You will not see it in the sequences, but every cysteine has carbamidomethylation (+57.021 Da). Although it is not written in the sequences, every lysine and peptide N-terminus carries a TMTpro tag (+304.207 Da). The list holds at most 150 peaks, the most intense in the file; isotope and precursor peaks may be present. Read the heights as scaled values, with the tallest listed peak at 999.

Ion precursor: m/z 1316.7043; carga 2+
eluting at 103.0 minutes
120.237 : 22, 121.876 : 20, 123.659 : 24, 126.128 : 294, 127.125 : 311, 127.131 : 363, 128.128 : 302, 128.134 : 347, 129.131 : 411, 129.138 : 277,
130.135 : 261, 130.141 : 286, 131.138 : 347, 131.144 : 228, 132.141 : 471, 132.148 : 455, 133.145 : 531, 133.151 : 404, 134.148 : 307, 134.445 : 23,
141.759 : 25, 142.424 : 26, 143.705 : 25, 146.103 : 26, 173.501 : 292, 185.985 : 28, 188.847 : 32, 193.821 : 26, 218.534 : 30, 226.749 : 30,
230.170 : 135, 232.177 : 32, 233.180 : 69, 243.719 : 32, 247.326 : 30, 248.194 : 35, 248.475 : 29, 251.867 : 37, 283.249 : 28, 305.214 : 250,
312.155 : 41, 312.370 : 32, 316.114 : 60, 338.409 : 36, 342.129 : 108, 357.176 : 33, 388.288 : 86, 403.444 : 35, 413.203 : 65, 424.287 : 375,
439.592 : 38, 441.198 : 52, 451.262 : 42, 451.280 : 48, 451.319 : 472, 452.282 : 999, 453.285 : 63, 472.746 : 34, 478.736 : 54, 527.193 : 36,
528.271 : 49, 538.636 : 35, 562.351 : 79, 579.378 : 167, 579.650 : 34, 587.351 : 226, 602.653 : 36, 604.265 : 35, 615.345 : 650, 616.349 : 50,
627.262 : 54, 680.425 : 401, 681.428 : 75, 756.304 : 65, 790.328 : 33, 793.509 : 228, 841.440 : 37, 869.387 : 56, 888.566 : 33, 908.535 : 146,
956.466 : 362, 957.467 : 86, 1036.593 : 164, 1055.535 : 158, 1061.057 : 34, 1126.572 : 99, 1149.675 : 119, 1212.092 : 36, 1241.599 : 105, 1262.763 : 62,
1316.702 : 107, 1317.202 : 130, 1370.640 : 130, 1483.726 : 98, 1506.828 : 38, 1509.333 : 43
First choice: FYPEDVADELIQDITQK, 0.99
Elemental formula: C107[13C]14H188N22[15N]4O38
Calculated mass: 2631.3929 Da
Protein match: Ezrin (Ezr, P31977)
Location: 84-100
Precursor neutral mass: 2631.394 Da
Order not shown by the fragments: P3-E4
Annotated peaks: 126.128 reporter ion, 127.125 reporter ion, 127.131 reporter ion, 128.128 reporter ion, 128.134 reporter ion, 129.131 reporter ion, 129.138 reporter ion, 130.135 reporter ion, 130.141 reporter ion, 131.138 reporter ion, 131.144 reporter ion, 132.141 reporter ion, 132.148 reporter ion, 133.145 reporter ion, 133.151 reporter ion, 134.148 reporter ion, 305.214 whole tag, 316.114 int ADE, 342.129 int PED, 357.176 int IQD, 424.287 a1, 441.198 int PEDV, 451.319 y1, 452.282 b1, 453.285 b1+i, 562.351 y2-NH3, 579.378 y2, 587.351 a2, 615.345 b2, 616.349 b2+i, 627.262 int PEDVAD, 680.425 y3, 681.428 y3+i, 793.509 y4, 841.440 b4, 908.535 y5, 956.466 b5, 957.467 b5+i, 1036.593 y6, 1055.535 b6, 1126.572 b7, 1149.675 y7, 1241.599 b8, 1262.763 y8, 1316.702 precursor^2, 1317.202 precursor^2+i, 1370.640 b9, 1483.726 b10, 1506.828 y10

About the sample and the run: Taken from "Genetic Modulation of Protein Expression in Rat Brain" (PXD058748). The sample is from Rattus norvegicus. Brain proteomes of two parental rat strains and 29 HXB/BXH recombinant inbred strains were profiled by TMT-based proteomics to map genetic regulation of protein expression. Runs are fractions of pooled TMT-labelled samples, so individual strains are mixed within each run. The proteins had been digested by trypsin. Which instrument and fragmentation? Orbitrap Fusion and HCD.